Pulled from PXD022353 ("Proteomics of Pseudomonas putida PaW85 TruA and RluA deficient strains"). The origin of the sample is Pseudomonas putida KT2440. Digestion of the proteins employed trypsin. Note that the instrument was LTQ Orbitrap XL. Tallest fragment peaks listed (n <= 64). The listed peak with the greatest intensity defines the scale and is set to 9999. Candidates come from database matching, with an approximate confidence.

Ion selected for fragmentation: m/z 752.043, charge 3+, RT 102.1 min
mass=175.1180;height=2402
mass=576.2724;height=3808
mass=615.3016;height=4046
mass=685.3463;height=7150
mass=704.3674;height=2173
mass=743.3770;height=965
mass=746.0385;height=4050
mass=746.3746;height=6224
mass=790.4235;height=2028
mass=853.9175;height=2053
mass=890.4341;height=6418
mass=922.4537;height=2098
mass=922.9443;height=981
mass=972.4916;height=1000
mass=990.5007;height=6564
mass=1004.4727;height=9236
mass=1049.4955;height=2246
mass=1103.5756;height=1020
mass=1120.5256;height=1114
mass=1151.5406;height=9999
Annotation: 175.12 y1 | 704.37 y6 | 890.43 y8 | 1004.47 y9 | 1151.54 y10 | 576.27 y10(2+) | 853.92 y16(2+) | 922.45 y17(2+) | 685.35 y19(3+) | 990.50 b10 | 1103.58 b11 | 972.49 b10-H2O | 746.04 p-H2O(3+) | 746.37 p-NH3(3+)
Matches:
1. EAPLHASNVAIFNGETNKADR, 90%
Modifications: none
Chemical formula: C96H152N30O33
Theoretical neutral mass: 2253.1138 Da
Matched intensity: 85%
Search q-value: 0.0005
Protein match: Large ribosomal subunit protein uL24 (rplX, Q88QM4)
Residues: 61-81
Precursor neutral mass: 2253.107 Da
Residues whose order the peaks leave open: E1-A2, P3-L4, A6-A10, G14-E15, T16-D20